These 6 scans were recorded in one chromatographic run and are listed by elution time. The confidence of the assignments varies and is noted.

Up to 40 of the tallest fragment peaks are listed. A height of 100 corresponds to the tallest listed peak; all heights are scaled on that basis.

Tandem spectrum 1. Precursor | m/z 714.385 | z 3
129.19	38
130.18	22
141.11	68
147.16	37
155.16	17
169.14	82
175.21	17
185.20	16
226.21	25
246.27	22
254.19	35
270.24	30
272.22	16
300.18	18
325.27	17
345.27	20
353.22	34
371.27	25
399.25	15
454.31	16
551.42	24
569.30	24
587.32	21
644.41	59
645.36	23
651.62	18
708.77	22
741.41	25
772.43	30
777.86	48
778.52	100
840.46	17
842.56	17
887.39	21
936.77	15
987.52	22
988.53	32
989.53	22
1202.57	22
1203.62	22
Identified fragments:
129.19,y1-H2O
141.11,a2
147.16,y1
169.14,b2
246.27,y2
270.24,b3
345.27,y3
353.22,b4-H2O
371.27,b4
551.42,y10++
569.30,b6-H2O
587.32,b6
644.41,y6
645.36,y6 isotope
651.62,y12++
708.77,prec-H2O+++
741.41,b8
772.43,y7
777.86,y15++
840.46,b9
842.56,y16++
887.39,y8
936.77,y18++
987.52,y19++
988.53,y9
989.53,y9 isotope
1202.57,y11
Leading candidate: PATTSEPGVVTLTDKPSDVVK (99%)
Modifications: none
Protein match: Uncharacterized protein (SPN3US_0169, G5DER2)
Residues whose order the peaks leave open: P1-A2, P7-G8, P16-D18

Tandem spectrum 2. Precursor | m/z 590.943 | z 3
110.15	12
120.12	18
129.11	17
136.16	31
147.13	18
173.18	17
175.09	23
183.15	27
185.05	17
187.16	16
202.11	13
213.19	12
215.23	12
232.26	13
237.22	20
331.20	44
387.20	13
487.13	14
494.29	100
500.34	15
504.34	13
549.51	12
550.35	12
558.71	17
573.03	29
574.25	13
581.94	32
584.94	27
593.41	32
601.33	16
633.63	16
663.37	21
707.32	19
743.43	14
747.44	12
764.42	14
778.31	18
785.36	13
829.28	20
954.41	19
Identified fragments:
136.16,Imm-Y
175.09,y1
183.15,a2
232.26,y2
331.20,y3
494.29,y4
500.34,b4
504.34,b8++
584.94,prec-H2O+++
593.41,y5
663.37,b5
707.32,y6
764.42,y7
778.31,b6
829.28,y14++
Leading candidate: IPAW(diox)YDNDGNVYVGR (85%)
Modifications: dioxidation on W4
Residues whose order the peaks leave open: P2-W4, N7-D8

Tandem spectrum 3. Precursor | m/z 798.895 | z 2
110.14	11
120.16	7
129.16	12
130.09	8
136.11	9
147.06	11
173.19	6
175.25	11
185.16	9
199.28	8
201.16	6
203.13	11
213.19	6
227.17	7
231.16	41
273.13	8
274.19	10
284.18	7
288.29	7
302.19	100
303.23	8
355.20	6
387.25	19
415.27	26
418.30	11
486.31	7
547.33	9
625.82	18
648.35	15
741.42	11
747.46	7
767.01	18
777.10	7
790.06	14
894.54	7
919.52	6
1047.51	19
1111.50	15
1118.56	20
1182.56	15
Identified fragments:
120.16,Imm-F
129.16,y1-H2O
147.06,y1
203.13,a2
213.19,b2-H2O
231.16,b2
274.19,a3
284.18,b3-H2O
302.19,b3
387.25,a4
415.27,b4
418.30,y4
486.31,b5
547.33,y5
648.35,y6
747.46,y7
790.06,prec-H2O++
894.54,y8
1111.50,y10
1182.56,y11
Leading candidate: (+26)-FGAIAGC(cam)M(ox)VTEGTIK (85%)
Modifications: an acetaldehyde adduct on the N-terminus, carbamidomethylation on C7 and oxidation on M8
Residues whose order the peaks leave open: F1-G2, G6-C7, G12-I14

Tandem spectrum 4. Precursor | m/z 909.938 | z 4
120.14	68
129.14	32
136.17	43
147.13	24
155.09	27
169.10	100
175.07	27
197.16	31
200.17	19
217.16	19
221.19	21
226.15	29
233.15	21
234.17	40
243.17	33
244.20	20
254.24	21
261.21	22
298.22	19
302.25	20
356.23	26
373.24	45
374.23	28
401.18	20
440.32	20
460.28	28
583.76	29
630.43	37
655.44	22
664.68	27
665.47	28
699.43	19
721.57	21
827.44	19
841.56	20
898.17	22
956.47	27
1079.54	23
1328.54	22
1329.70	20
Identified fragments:
120.14,Imm-F
129.14,y1-H2O
136.17,Imm-Y
147.13,y1
217.16,y2-NH3
234.17,y2
302.25,b3
373.24,a4
401.18,b4
655.44,y5
721.57,y12++
827.44,y7
956.47,y8
1079.54,y27+++
1328.54,y11
1329.70,y11 isotope
Leading candidate: FGPVTFEGSQIRDEYLQN(deam)LLPFKEGDEYESK (30%) / FGPVTFEGSQIRDEYLQ(deam)NLLPFKEGDEYESK (20%) / FGPVTFEGSQ(deam)IRDEYLQNLLPFKEGDEYESK (20%) / FGPVTFEGSQIRDEYLQNLLPFKEGDEYESK with an M+1 precursor (10%)

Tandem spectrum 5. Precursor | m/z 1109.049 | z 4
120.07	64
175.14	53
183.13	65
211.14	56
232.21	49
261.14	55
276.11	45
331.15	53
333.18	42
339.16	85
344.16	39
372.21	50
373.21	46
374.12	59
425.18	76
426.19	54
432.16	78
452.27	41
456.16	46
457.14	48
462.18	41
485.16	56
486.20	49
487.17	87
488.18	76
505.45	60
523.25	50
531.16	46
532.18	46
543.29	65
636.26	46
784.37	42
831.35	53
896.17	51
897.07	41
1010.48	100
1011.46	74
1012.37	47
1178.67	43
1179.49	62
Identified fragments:
120.07,Imm-F
175.14,y1
276.11,y2
432.16,b4
462.18,y4
784.37,y7
1010.48,y9
1011.46,y9 isotope
1178.67,y21++
Leading candidate: TTNDMPIVDPNGFDALDLFPLQINPHFTNALPEGHKGETR with an M+1 precursor (40%) / TTNDMPIVDPN(deam)GFDALDLFPLQINPHFTNALPEGHKGETR (15%)

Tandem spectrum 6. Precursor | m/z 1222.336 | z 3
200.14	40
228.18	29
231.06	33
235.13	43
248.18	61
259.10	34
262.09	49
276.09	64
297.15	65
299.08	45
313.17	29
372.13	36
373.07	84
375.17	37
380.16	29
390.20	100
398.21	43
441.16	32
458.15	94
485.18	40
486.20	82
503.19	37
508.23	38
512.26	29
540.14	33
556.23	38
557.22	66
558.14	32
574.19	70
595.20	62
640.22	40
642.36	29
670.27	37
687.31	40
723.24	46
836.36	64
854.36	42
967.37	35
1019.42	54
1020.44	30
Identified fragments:
248.18,y2
276.09,b2
372.13,b3-H2O
390.20,b3
485.18,b4-H2O
503.19,b4
508.23,y4
556.23,b5-H2O
574.19,b5
595.20,y5
687.31,b6
1019.42,y9
1020.44,y9 isotope
Leading candidate: QFNIALPAQTLETLIPHVQVTSTE(me)PDLVSFLTK (15%) / QFNIALPAQTLE(me)TLIPHVQVTSTEPDLVSFLTK (15%)

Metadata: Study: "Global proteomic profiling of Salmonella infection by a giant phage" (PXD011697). Source organism: Salmonella phage SPN3US. Sample conditions: material: cells; medium: M9CA medium with glucose. Digest: trypsin. Spectrometer: Orbitrap Fusion Lumos. The fragment scans are low resolution (about ±0.5 m/z).